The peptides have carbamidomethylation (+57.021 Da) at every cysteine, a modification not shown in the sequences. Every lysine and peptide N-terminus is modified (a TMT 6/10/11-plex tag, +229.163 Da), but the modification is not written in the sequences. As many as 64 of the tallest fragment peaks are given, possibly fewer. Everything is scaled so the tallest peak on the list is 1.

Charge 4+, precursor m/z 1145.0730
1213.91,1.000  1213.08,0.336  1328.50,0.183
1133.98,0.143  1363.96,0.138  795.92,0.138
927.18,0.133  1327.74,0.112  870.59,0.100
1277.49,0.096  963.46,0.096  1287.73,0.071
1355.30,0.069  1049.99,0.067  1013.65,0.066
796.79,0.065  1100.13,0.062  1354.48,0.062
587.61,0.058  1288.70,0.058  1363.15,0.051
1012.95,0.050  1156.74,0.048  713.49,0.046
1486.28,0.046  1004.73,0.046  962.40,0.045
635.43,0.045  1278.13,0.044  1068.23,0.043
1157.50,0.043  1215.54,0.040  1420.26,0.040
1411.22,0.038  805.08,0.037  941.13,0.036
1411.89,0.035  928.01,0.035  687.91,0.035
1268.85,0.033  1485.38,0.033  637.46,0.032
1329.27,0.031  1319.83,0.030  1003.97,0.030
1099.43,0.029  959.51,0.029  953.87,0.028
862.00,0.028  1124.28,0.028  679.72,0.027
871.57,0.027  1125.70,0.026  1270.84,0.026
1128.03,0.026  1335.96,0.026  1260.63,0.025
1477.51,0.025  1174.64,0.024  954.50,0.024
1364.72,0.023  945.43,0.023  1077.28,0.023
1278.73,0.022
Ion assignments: 713.49 = y5, 1260.63 = y10, 1213.08 = y20²⁺, 1277.49 = y21²⁺, 1327.74 = y22²⁺, 1485.38 = y25²⁺, 959.51 = b7, 1174.64 = b9, 1287.73 = b10, 870.59 = b14²⁺, 927.18 = b15²⁺, 1133.98 = b19²⁺, 1270.84 = b10-NH3, 1288.70 = b10+i
Ranked matches: {"LLMSDGLNTLSSFMLATQLNPLVEEEQLSSNCVCQIHR": 0.90}
Molecular formula: C192[13C]4H323N52[15N]O64S4
Explained intensity: 27%
Bonds covered: 12 of 37
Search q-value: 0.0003
Species: Homo sapiens
Order not shown by the fragments: L1-L7, N8-T9, S11-F13, N20-L28, S29-V33, C34-R38

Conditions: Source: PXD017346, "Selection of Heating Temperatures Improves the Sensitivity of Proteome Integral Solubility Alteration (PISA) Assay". Species sampled: Homo sapiens. Experimental condition: material: cell line lysate. The peptides come from proteins digested with trypsin. Instrument: Orbitrap Fusion; fragmentation: CID. Fragment tolerance: 0.5 m/z.